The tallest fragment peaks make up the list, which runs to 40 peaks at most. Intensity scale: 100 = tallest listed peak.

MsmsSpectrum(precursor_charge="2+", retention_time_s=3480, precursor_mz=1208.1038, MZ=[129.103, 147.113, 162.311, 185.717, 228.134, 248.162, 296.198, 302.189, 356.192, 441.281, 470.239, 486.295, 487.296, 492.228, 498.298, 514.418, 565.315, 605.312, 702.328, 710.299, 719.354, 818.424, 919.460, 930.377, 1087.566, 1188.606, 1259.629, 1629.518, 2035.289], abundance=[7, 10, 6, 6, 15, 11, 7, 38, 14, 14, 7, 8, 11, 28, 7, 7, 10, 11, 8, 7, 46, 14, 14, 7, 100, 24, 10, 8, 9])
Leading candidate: GGIAGLGGPSGGTSSATPATVNLDETK
Estimated probability: 90%
Modifications: none | Molecular formula: C100H167N29O40 | Precursor error: +0.2 ppm | Cleavages seen: 12 of 26 | Species: Phaeodactylum tricornutum | Precursor neutral mass: 2414.193 Da | Order not fixed by the main ion series: G1-I3, A4-G5, L6-S15, P18-A19, D24-E25
Fragment assignments:
  147.113 y1
  248.162 y2
  492.228 y4
  605.312 y5
  719.354 y6
  818.424 y7
  919.460 y8
  1087.566 y10
  1188.606 y11
  1259.629 y12
  228.134 b3
  356.192 b5
  129.103 y1-18
  702.328 y6-17
  565.315 b8-18

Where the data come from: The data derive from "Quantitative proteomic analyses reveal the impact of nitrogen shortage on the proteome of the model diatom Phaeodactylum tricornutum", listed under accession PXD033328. In terms of species, the sample is from Phaeodactylum tricornutum. Proteolysis: trypsin. Spectra from Q Exactive HF, fragmentation method HCD.